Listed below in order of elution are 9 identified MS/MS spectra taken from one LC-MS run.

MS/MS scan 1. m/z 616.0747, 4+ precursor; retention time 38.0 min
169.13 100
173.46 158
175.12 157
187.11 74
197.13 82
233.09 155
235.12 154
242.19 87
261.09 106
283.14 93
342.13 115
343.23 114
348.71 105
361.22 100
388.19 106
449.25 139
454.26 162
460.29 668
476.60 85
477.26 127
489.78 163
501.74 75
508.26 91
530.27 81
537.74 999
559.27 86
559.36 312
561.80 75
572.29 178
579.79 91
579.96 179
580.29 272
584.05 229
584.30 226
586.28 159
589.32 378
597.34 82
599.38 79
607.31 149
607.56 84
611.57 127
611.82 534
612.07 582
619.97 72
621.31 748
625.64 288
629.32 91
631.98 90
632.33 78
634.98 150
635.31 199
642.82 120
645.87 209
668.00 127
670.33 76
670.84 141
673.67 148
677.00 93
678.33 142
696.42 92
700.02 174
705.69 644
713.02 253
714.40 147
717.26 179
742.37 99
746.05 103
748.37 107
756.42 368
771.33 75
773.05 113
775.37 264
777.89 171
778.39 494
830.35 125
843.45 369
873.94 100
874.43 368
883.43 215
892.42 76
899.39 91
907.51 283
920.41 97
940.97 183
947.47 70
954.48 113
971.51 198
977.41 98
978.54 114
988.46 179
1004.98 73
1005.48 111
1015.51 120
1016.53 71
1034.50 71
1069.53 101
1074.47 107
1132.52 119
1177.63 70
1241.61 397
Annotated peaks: 175.12 y1; 361.22 y3; 460.29 y4; 559.36 y5; 696.42 y6; 348.71 y6²⁺; 907.51 y8; 454.26 y8²⁺; 978.54 y9; 489.78 y9²⁺; 1177.63 y11; 589.32 y11²⁺; 645.87 y12²⁺; 714.40 y13²⁺; 476.60 y13³⁺; 530.27 y14³⁺; 559.27 y15³⁺; 873.94 y16²⁺; 947.47 y17²⁺; 631.98 y17³⁺; 1004.98 y18²⁺; 670.33 y18³⁺; 713.02 y19³⁺; 746.05 y20³⁺; 778.39 y21³⁺; 584.05 y21⁴⁺; 1034.50 b9; 586.28 b10²⁺; 642.82 b11²⁺; 678.33 b12²⁺; 742.37 b13²⁺; 777.89 b14²⁺; 883.43 b16²⁺; 634.98 b17³⁺; 668.00 b18³⁺; 874.43 b16-H2O²⁺; 611.57 parent-H2O⁴⁺; 611.82 parent-NH3⁴⁺; 283.14 int. APN; 584.30 y21⁴⁺+i; 612.07 parent-NH3⁴⁺+i; 632.33 y17³⁺+i; 635.31 b17³⁺+i; 1005.48 y18²⁺+i
Candidates: {"KPVKDFASC[+58.0055]HLAQAPNHVVVSR": "90%"}
Neutral mass: 2460.270 Da

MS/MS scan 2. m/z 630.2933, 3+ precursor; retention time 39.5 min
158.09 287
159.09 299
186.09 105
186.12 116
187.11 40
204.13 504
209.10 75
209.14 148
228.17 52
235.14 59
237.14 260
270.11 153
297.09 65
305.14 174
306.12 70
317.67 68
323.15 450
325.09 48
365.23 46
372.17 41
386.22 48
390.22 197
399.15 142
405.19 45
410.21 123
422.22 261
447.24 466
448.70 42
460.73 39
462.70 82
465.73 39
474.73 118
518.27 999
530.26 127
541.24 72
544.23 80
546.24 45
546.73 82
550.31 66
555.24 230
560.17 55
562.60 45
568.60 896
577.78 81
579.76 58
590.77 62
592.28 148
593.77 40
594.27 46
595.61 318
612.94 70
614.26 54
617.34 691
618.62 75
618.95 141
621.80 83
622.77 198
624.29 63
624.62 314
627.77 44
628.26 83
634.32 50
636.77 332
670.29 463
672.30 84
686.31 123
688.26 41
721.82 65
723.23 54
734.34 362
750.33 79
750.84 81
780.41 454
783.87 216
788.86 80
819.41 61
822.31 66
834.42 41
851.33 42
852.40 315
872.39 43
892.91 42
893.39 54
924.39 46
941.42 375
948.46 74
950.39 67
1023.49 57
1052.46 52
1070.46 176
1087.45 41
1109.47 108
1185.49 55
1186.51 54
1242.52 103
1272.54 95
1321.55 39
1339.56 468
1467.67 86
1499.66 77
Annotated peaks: 204.13 y2; 390.22 y3; 447.24 y4; 518.27 y5; 617.34 y6; 780.41 y7; 941.42 y8; 1070.46 y9; 1185.49 y10; 1242.52 y11; 1339.56 y12; 670.29 y12²⁺; 1467.67 y13; 734.34 y13²⁺; 783.87 y14²⁺; 852.40 y15²⁺; 568.60 y15³⁺; 592.28 y16³⁺; 186.09 b2; 323.15 b3; 422.22 b4; 550.31 b5; 819.41 b8; 410.21 b8²⁺; 948.46 b9; 474.73 b9²⁺; 1109.47 b10; 555.24 b10²⁺; 1272.54 b11; 636.77 b11²⁺; 686.31 b12²⁺; 721.82 b13²⁺; 1499.66 b14; 750.33 b14²⁺; 186.12 y2-H2O; 187.11 y2-NH3; 924.39 y8-NH3; 462.70 y8-NH3²⁺; 1052.46 y9-H2O; 1321.55 y12-H2O; 305.14 b3-H2O; 306.12 b3-NH3; 405.19 b4-NH3; 465.73 b9-H2O²⁺; 546.24 b10-H2O²⁺; 546.73 b10-NH3²⁺; 627.77 b11-H2O²⁺; 628.26 b11-NH3²⁺; 158.09 a2; 624.29 parent-H2O³⁺; 624.62 parent-NH3³⁺; 209.10 int. AH; 209.14 int. HV-CO; 228.17 int. VK; 237.14 int. HV; 270.11 int. PGD; 297.09 int. C[+58.0055]Y-CO; 325.09 int. C[+58.0055]Y; 365.23 int. HVK; 372.17 int. AGWG; 399.15 int. PGDE; 560.17 int. PGDEC[+58.0055]; 723.23 int. PGDEC[+58.0055]Y; 159.09 W immonium; 750.84 b14²⁺+i; 1186.51 y10+i
Candidates: {"NAHVKPGDEC[+58.0055]YVAGWGK": "90%"}
From protein: Granzyme C (Gzmc, P08882)
Location: 134-150
Species: Mus musculus
Neutral mass: 1887.858 Da

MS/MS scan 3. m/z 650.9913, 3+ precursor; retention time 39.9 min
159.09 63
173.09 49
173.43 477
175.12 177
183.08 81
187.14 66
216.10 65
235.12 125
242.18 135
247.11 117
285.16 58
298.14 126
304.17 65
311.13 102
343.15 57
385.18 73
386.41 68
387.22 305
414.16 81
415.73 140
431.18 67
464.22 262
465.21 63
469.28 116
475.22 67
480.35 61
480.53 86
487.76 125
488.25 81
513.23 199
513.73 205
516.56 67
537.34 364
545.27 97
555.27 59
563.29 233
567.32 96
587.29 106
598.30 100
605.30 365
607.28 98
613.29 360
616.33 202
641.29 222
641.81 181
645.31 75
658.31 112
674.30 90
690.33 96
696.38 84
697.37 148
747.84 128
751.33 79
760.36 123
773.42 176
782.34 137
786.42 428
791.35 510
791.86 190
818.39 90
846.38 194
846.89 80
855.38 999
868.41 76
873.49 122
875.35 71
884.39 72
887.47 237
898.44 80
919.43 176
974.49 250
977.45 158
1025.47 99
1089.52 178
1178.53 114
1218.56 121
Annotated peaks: 175.12 y1; 464.22 y3; 563.29 y4; 773.42 y6; 387.22 y6²⁺; 415.73 y7²⁺; 887.47 y8; 974.49 y9; 487.76 y9²⁺; 1089.52 y10; 545.27 y10²⁺; 1218.56 y11; 674.30 y12²⁺; 747.84 y13²⁺; 791.35 y14²⁺; 855.38 y16²⁺; 919.43 y17²⁺; 613.29 y17³⁺; 242.18 b2; 977.45 b9; 1178.53 b12; 782.34 y14-H2O²⁺; 846.38 y16-H2O²⁺; 645.31 parent-NH3³⁺; 216.10 int. GAS; 488.25 y9²⁺+i; 791.86 y14²⁺+i; 846.89 y16-H2O²⁺+i
Candidates: {"IKGASFEEDSGGPLVC[+58.0055]KR": "90%"}
From protein: Granzyme C (Gzmc, P08882)
Location: 195-212
Species: Mus musculus
Neutral mass: 1949.952 Da

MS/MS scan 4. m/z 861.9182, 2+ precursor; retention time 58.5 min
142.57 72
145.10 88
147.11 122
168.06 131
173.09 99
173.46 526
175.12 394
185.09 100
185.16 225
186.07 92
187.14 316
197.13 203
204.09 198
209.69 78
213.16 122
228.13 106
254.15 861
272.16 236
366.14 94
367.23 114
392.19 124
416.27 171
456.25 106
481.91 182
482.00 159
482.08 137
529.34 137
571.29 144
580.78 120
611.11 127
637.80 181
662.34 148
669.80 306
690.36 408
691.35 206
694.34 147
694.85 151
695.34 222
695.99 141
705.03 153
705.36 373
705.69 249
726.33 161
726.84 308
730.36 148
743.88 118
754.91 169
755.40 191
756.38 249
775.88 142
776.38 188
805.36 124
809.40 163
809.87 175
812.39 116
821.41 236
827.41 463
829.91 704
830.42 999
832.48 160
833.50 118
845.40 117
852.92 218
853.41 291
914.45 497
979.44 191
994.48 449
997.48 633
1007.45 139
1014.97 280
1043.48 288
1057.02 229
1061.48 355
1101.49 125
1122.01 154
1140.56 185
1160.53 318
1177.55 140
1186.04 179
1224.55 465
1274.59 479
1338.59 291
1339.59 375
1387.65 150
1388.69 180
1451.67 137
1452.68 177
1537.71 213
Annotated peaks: 175.12 y1; 416.27 y3; 529.34 y4; 690.36 y5; 827.41 y6; 914.45 y7; 1061.48 y8; 1224.55 y9; 1338.59 y10; 669.80 y10²⁺; 1451.67 y11; 726.33 y11²⁺; 775.88 y12²⁺; 173.09 b2; 272.16 b3; 662.34 b6; 997.48 y8-CH4SO; 1043.48 y8-H2O; 1274.59 y10-CH4SO; 637.80 y10-CH4SO²⁺; 694.34 y11-CH4SO²⁺; 743.88 y12-CH4SO²⁺; 254.15 b3-H2O; 367.23 b4-H2O; 145.10 a2; 829.91 parent-CH4SO²⁺; 852.92 parent-H2O²⁺; 853.41 parent-NH3²⁺; 694.85 y11-CH4SO²⁺+i; 776.38 y12²⁺+i; 830.42 parent-CH4SO²⁺+i; 1339.59 y10+i; 1452.68 y11+i
Candidates: {"ATVLNYM[+15.9949]SHC[+58.0055]IQIR": "90%"}
From protein: Pregnancy zone protein (Pzp, Q61838)
Location: 824-837
Species: Mus musculus
Neutral mass: 1721.822 Da

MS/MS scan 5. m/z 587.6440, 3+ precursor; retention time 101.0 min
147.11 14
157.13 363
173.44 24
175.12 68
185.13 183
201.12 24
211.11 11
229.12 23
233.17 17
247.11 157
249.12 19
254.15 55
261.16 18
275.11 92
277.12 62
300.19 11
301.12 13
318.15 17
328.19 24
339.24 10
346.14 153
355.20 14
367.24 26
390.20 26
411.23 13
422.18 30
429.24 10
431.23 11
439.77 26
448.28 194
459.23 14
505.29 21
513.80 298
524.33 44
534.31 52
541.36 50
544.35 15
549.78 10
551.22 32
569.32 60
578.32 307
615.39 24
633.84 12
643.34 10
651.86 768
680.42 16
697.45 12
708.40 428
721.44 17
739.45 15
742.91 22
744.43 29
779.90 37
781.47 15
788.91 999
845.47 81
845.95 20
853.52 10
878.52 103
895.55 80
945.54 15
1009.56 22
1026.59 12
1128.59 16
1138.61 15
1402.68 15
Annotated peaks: 175.12 y1; 541.36 y4; 697.45 y6; 895.55 y8; 448.28 y8²⁺; 1026.59 y9; 513.80 y9²⁺; 578.32 y10²⁺; 651.86 y11²⁺; 708.40 y12²⁺; 788.91 y13²⁺; 185.13 b2; 346.14 b3; 459.23 b4; 524.33 y4-NH3; 680.42 y6-NH3; 781.47 y7-NH3; 878.52 y8-NH3; 439.77 y8-NH3²⁺; 1009.56 y9-NH3; 505.29 y9-NH3²⁺; 1138.61 y10-NH3; 569.32 y10-H2O²⁺; 643.34 y11-NH3²⁺; 779.90 y13-H2O²⁺; 157.13 a2; 318.15 a3; 431.23 a4; 233.17 int. LF-CO; 247.11 int. LC[+58.0055]-CO; 249.12 int. FE-CO; 254.15 int. GVP; 261.16 int. LF; 275.11 int. LC[+58.0055]; 277.12 int. FE; 355.20 int. PTGV; 367.24 int. GVPL; 390.20 int. LFE; 422.18 int. C[+58.0055]LF; 551.22 int. C[+58.0055]LFE
Candidates: {"ALC[+58.0055]LFEMPTGVPLRR": "90%"}
From protein: Diamine oxidase [copper-containing] (Aoc1, Q8JZQ5)
Location: 415-429
Species: Mus musculus
Neutral mass: 1759.910 Da

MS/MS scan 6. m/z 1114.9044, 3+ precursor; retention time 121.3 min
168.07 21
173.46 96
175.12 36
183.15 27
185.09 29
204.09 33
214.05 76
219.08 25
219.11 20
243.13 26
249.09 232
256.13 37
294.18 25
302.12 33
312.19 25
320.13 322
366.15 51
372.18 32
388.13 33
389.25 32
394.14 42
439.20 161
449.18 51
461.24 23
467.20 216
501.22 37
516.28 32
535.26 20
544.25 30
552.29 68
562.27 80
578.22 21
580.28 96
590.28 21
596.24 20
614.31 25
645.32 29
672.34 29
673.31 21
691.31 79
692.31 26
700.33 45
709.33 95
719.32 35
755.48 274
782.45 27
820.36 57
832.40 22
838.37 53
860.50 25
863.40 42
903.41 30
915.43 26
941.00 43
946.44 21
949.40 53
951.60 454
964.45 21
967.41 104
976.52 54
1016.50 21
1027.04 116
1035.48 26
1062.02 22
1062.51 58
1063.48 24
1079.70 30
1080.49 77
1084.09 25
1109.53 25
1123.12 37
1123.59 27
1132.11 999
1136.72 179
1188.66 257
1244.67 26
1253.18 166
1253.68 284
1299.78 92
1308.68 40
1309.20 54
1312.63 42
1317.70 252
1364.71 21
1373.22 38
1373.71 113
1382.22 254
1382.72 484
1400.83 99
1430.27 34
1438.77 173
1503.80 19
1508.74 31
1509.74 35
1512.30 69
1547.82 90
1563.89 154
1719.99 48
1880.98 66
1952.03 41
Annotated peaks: 175.12 y1; 389.25 y3; 755.48 y7; 951.60 y9; 1079.70 y10; 1136.72 y11; 1299.78 y12; 1400.83 y13; 1563.89 y14; 782.45 y14²⁺; 1719.99 y16; 860.50 y16²⁺; 941.00 y17²⁺; 1952.03 y18; 976.52 y18²⁺; 1027.04 y19²⁺; 1132.11 y21²⁺; 1188.66 y22²⁺; 1253.18 y23²⁺; 1317.70 y24²⁺; 1382.22 y25²⁺; 1438.77 y26²⁺; 1512.30 y27²⁺; 1547.82 y28²⁺; 249.09 b2; 320.13 b3; 467.20 b4; 580.28 b5; 709.33 b6; 838.37 b7; 967.41 b8; 1080.49 b9; 1123.12 y21-H2O²⁺; 1244.67 y23-NH3²⁺; 1373.22 y25-H2O²⁺; 185.09 b2-CH4SO; 256.13 b3-CH4SO; 302.12 b3-H2O; 449.18 b4-H2O; 516.28 b5-CH4SO; 562.27 b5-H2O; 645.32 b6-CH4SO; 691.31 b6-H2O; 820.36 b7-H2O; 903.41 b8-CH4SO; 949.40 b8-H2O; 1016.50 b9-CH4SO; 439.20 a4; 552.29 a5; 219.08 int. M[+15.9949]A; 219.11 int. AF; 243.13 int. LE; 294.18 int. PVP; 312.19 int. PIT; 366.15 int. M[+15.9949]AF; 372.18 int. LEE; 388.13 int. EEE; 461.24 int. AFLE; 501.22 int. LEEE; 544.25 int. PITAC[+58.0055]; 692.31 b6-H2O+i; 1253.68 y23²⁺+i; 1373.71 y25-H2O²⁺+i; 1382.72 y25²⁺+i
Candidates: {"TM[+15.9949]AFLEEELPITAC[+58.0055]GVYTYGKPVPGLVTLR": "90%"}
From protein: Pregnancy zone protein (Pzp, Q61838)
Location: 236-265
Species: Mus musculus
Neutral mass: 3341.691 Da

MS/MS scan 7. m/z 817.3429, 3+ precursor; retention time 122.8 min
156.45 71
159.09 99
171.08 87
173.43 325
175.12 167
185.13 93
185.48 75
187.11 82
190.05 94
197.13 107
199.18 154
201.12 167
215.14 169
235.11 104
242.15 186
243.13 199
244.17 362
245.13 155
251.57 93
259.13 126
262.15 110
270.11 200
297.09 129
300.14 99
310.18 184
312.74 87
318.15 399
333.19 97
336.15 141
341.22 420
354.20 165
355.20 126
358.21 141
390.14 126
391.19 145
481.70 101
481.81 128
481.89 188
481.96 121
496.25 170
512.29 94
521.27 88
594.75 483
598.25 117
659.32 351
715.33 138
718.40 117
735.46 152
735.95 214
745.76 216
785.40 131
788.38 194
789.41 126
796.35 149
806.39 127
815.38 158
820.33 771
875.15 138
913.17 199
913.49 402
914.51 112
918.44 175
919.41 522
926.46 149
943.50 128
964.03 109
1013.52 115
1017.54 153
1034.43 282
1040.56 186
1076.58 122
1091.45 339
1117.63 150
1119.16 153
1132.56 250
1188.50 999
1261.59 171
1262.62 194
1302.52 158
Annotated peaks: 175.12 y1; 262.15 y2; 333.19 y3; 496.25 y4; 659.32 y5; 820.33 y6; 919.41 y7; 1034.43 y8; 1091.45 y9; 1188.50 y10; 594.75 y10²⁺; 1302.52 y11; 235.11 b2; 336.15 b3; 245.13 y2-NH3; 318.15 b3-H2O; 806.39 b7-H2O; 270.11 int. PGD; 358.21 int. PFL
Candidates: {"FSTMPFLYC[+58.0055]NPGDVC[+58.0055]YYASR": "90%"}
From protein: Collagen alpha-2(IV) chain (Col4a2, P08122)
Location: 1536-1555
Species: Mus musculus
Neutral mass: 2449.007 Da

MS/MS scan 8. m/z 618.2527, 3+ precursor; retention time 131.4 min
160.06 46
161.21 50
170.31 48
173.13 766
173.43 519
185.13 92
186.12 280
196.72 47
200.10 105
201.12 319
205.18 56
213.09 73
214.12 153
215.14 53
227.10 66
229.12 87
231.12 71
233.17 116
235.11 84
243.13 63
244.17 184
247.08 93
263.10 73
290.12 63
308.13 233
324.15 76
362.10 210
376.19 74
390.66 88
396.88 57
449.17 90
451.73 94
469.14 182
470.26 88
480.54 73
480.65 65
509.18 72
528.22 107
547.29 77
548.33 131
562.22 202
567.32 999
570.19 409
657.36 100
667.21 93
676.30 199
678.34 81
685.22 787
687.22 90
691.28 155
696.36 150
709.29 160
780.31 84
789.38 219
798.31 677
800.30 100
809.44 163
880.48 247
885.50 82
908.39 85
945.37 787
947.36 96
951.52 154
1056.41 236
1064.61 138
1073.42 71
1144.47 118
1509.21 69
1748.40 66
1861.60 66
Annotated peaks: 308.13 y2; 469.14 y3; 570.19 y4; 685.22 y5; 798.31 y6; 945.37 y7; 1073.42 y8; 1144.47 y9; 201.12 b2; 562.22 b5; 709.29 b6; 908.39 b8; 290.12 y2-H2O; 667.21 y5-H2O; 1056.41 y8-NH3; 528.22 y8-H2O²⁺; 691.28 b6-H2O; 173.13 a2; 200.10 int. AQ; 229.12 int. LD; 231.12 int. VM; 235.11 int. DF-CO; 247.08 int. MD; 263.10 int. DF; 362.10 int. MDD; 376.19 int. FLD; 449.17 int. DDFA; 509.18 int. MDDF
Candidates: {"TVMDDFAQFLDTC[+58.0055]C[+58.0055]K": "90%"}
From protein: Albumin (Alb, P07724)
Location: 570-584
Species: Mus musculus
Neutral mass: 1851.736 Da
Likely co-fragmented peptide: NVFDEAILAALEPPEPK, charge 3, m/z 618.33; its peaks: 214.12 b2; 244.17 y2; 470.26 y4; 567.32 y5; 676.30 b6; 696.36 y6; 789.38 b7; 809.44 y7; 880.48 y8; 951.52 y9; 1064.61 y10

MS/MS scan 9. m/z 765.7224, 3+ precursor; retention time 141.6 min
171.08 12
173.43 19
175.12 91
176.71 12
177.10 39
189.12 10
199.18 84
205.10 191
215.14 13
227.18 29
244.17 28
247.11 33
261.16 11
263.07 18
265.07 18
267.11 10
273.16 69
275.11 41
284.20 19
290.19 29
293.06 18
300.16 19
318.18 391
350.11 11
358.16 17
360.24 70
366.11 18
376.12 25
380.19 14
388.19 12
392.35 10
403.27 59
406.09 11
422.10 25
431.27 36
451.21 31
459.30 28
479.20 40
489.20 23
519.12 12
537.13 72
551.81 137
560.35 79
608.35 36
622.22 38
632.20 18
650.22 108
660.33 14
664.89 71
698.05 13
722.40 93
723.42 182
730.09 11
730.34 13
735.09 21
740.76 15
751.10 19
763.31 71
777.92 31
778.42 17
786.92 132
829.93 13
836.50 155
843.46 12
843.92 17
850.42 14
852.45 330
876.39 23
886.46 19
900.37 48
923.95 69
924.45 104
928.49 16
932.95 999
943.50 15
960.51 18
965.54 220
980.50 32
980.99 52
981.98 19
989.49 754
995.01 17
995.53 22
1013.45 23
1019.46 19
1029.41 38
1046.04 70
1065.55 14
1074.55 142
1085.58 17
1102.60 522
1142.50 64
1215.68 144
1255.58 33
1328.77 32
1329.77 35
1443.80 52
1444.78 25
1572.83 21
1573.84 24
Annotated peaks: 175.12 y1; 360.24 y3; 459.30 y4; 560.35 y5; 723.42 y6; 836.50 y7; 965.54 y8; 1102.60 y9; 551.81 y9²⁺; 1215.68 y10; 608.35 y10²⁺; 1328.77 y11; 664.89 y11²⁺; 1443.80 y12; 722.40 y12²⁺; 1572.83 y13; 786.92 y13²⁺; 852.45 y14²⁺; 932.95 y15²⁺; 989.49 y16²⁺; 1046.04 y17²⁺; 1074.55 y18²⁺; 205.10 b2; 318.18 b3; 431.27 b4; 730.34 b12²⁺; 1085.58 y9-NH3; 777.92 y13-H2O²⁺; 778.42 y13-NH3²⁺; 923.95 y15-H2O²⁺; 1065.55 y18-H2O²⁺; 177.10 a2; 290.19 a3; 403.27 a4; 199.18 int. II-CO; 227.18 int. II; 247.11 int. IC[+58.0055]-CO; 265.07 int. C[+58.0055]M-CO; 267.11 int. HE; 275.11 int. IC[+58.0055]; 284.20 int. GII; 293.06 int. C[+58.0055]M; 358.16 int. EDL; 376.12 int. MED; 380.19 int. IHE; 388.19 int. IIC[+58.0055]; 422.10 int. C[+58.0055]ME; 489.20 int. MEDL; 537.13 int. C[+58.0055]MED; 924.45 y15-H2O²⁺+i; 1329.77 y11+i; 1573.84 y13+i
Candidates: {"FGIIC[+58.0055]MEDLIHEIYTVGKR": "90%"}
From protein: Large ribosomal subunit protein uL30 (Rpl7, P14148)
Location: 204-222
Species: Mus musculus
Neutral mass: 2294.145 Da

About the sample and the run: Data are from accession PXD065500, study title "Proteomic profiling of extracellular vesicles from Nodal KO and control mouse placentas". organism=Mus musculus. Extracellular vesicles were isolated from embryonic day 10.5 placentas of control mice and mice with a uterine-specific Nodal knockout. Proteomes of the vesicles were compared to see whether they reflect impaired placentation and midgestational pregnancy complications. Conditions of this sample: material: placental extracellular vesicles; time: embryonic day 10.5; extract: size exclusion chromatography EVs, gel band. The sample was digested using trypsin. Spectra were acquired on Orbitrap Fusion.